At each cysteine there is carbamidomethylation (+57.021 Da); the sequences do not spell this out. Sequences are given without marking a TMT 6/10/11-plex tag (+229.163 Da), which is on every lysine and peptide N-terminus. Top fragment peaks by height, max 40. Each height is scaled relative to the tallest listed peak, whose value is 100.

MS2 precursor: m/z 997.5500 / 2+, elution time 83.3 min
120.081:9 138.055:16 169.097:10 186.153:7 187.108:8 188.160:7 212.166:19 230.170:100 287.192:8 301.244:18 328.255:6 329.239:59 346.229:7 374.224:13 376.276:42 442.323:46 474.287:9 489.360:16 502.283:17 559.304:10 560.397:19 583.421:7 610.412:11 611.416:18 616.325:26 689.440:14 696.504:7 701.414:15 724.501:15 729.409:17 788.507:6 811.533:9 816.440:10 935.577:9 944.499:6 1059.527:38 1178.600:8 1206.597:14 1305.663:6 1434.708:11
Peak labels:
376.276,y1
489.360,y2
560.397,y3
689.440,y4
788.507,y5
935.577,y6
287.192,b1
374.224,b2
502.283,b3
559.304,b4
616.325,b5
729.409,b6
816.440,b7
944.499,b8
1059.527,b9
1206.597,b10
1305.663,b11
1434.708,b12
346.229,a2
474.287,a3
701.414,a6
1178.600,a10
120.081,imm(F)
230.170,whole tag
Potential peptides:
- GSQGGLSQDFVEALK	confident, 99%
Bonds covered: 14 of 14
Source protein: Probable D-lactate dehydrogenase, mitochondrial (Ldhd, Q7TNG8)
Protein positions: 22-36
Protein's organism: Mus musculus
Observed mass: 1993.085 Da

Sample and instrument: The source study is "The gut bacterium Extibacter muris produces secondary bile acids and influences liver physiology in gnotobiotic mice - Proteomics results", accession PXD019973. Source species: Mus musculus. Proteins were cut into peptides with trypsin. The spectra were recorded on Q Exactive HF.